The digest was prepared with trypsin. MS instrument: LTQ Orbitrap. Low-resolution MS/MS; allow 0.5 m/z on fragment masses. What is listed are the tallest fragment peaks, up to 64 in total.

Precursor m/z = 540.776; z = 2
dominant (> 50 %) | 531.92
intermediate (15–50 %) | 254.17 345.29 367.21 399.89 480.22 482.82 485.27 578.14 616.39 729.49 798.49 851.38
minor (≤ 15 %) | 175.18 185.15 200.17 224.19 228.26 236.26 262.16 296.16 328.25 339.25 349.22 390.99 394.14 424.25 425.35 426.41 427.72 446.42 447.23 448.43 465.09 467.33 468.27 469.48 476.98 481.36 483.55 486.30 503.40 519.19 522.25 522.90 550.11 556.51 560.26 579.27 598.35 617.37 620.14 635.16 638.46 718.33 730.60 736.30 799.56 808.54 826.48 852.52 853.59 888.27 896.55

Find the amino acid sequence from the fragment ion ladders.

Precursor record: m/z 540.776 | charge 2+ | neutral mass 1079.537 Da.

Starting from water plus a proton (19.018), the y series reads from the C-terminus:
y1 175.18: +156.16 = R
y3 345.29: +170.11 = a gap that could be A + V, or G + L/I
y4 446.42: +101.13 = T
y5 503.40: +56.98 = G
y6 616.39: +112.99 = L/I
y7 729.49: +113.10 = L/I
y ion 896.55: +167.06 = a gap (residues unknown)
From: last y ion; to: whole peptide (MH+); difference: 183.99 = a gap that could be A + L/I, or P + S

With a proton (1.007) as the starting point, the b ladder from the N-terminus reads:
b2 185.15: +184.14 = a gap that could be A + L/I, or P + S
b ion 736.30: +551.15 = a gap (residues unknown)
MH+ less water exceeds the last b ion by 326.23, corresponding to a gap consistent with Y + Y

Reading, N- to C-terminus: [184.14 Da][167.06 Da]LLGT[170.11 Da]R (unresolved stretches are given as masses). Leu and Ile weigh the same, so both are written L.

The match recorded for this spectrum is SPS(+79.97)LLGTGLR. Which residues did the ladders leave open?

184.14 Da is SP, whose residues add up to 184.085.
167.06 Da is S(+79.97), whose residues add up to 166.998.
170.11 Da is GL, whose residues add up to 170.106.
The peptide's calculated mass is 1079.538 Da.

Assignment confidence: 0.98
Annotated peaks:
y1	175.18
y3	345.29
y4	446.42
y5	503.40
y6	616.39
y7	729.49
y8	896.55
b2	185.15
b7	736.30
y3-NH3	328.25
y5-H2O	485.27
y6-H2O	598.35
y8-H3PO4	798.49
y8-H3PO4^2	399.89
b3-H3PO4	254.17
b4-H3PO4	367.21
b5-H3PO4	480.22
b5-H2O	560.26
b7-H3PO4	638.46
b7-H2O	718.33
b9-H3PO4	808.54
parent-H2O^2	531.92
b5-H3PO4+i	481.36
y6+i	617.37
y7+i	730.60
y8-H3PO4+i	799.56